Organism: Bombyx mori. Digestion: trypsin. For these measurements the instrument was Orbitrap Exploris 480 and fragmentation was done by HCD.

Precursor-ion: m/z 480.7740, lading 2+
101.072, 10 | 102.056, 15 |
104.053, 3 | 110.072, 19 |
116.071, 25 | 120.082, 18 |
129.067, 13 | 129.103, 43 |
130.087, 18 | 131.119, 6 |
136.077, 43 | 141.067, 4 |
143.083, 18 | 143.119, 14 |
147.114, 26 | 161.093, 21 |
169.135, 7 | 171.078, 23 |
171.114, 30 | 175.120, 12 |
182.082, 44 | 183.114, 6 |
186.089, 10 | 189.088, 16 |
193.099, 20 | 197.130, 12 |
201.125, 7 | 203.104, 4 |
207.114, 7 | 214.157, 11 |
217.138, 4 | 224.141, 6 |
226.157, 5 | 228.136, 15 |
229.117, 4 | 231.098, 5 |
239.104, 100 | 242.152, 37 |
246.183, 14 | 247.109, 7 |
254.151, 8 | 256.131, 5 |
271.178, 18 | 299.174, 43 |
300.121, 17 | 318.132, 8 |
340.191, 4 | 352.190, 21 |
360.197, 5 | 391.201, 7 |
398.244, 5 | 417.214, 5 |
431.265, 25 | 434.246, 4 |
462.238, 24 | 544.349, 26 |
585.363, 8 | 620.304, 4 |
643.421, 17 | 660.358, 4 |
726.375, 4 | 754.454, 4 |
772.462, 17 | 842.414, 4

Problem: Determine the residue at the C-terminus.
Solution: The residue is lysine (K).

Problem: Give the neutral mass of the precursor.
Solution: Evaluating 2 × (m/z − 1.00728) gives 959.533 Da.

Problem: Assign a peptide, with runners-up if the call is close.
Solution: STEVLGQVK
Confidence: high
Also possible: none close

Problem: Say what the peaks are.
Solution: {"y1 +K": 147.114, "y2 +V": 246.183, "y4 +GQ": 431.265, "y5 +L": 544.349, "y6 +V": 643.421, "y7 +E": 772.462, "b2 +ST": 189.088, "b3 +E": 318.132, "y1-H2O": 129.103, "y1-NH3": 130.087, "y7-H2O": 754.454, "b2-H2O": 171.078, "b3-H2O": 300.121, "a2": 161.093, "internal LGQ": 299.174, "internal VLGQ": 398.244, "imm. Q": 101.072, "imm. E": 102.056}

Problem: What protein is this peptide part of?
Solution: DNA repair protein RAD50 (A0A8R2LWW5), residues 75 to 83.